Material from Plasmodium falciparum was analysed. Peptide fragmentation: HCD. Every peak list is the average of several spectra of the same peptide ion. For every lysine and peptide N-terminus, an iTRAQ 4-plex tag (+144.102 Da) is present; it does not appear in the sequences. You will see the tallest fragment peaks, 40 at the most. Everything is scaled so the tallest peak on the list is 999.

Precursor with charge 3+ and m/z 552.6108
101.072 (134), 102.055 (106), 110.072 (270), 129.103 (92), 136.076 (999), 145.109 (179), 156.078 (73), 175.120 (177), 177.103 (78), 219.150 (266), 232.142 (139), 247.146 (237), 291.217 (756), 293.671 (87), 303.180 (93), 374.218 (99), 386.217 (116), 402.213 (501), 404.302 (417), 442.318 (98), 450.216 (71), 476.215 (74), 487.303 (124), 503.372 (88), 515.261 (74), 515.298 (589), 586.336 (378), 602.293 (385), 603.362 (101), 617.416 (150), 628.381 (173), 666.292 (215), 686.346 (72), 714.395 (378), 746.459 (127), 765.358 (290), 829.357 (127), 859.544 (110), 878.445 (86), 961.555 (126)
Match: EGAIAQLYSEM[+15.9949]AGR
ID confidence: high
Chemical formula: C67[13C]3H114N19[15N]O24S
Fragment assignments: immonium Q (101.07), immonium E (102.06), immonium Y (136.08), cleaved tag (145.11), y1 (175.12), y2 (232.14), y3 (303.18), a3 (374.22), y4-CH4SO (386.22), b3 (402.21), y4 (450.22), a4 (487.30), y5-CH4SO (515.26), b4 (515.30), b5 (586.34), y6-CH4SO (602.29), y6 (666.29), b6 (714.40), y7-CH4SO (765.36), y7 (829.36), y8-CH4SO (878.45)